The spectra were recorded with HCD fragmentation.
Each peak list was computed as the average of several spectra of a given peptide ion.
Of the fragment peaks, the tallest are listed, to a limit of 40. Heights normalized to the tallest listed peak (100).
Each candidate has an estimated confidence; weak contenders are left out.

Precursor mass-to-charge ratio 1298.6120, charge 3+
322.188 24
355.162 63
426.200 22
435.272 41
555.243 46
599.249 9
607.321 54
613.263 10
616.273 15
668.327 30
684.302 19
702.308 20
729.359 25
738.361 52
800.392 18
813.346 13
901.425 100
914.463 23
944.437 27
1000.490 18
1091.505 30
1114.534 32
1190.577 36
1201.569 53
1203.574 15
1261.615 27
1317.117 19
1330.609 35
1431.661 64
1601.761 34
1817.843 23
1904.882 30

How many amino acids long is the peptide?
Residue count: 35.

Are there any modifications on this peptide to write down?
Nope.

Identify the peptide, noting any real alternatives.
EFPEQAELFVAPAFGENLSTDGLTESNVYMGDIFR, 99%

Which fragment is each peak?
m/z 322.188: y2
m/z 355.162: internal PEQ
m/z 426.200: internal PEQA
m/z 435.272: y3
m/z 555.243: internal PEQAE
m/z 607.321: y5
m/z 613.263: b5-H2O
m/z 616.273: internal PAFGEN
m/z 668.327: internal PEQAEL
m/z 684.302: b6-H2O
m/z 702.308: b6
m/z 738.361: y6
m/z 813.346: b7-H2O
m/z 901.425: y7
m/z 944.437: b8
m/z 1000.490: y8
m/z 1091.505: b9
m/z 1114.534: y9
m/z 1190.577: b10
m/z 1201.569: y10
m/z 1261.615: b11
m/z 1317.117: y24^2
m/z 1330.609: y11
m/z 1431.661: y12
m/z 1601.761: y14
m/z 1817.843: y16
m/z 1904.882: y17

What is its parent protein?
Protein YiiM (yiiM, P32157), residues 71 to 105.

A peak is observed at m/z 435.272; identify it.
The signal at m/z 435.272 corresponds to y3, namely the last 3 residues (IFR), charge 1+.

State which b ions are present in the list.
b6, b8, b9, b10 and b11.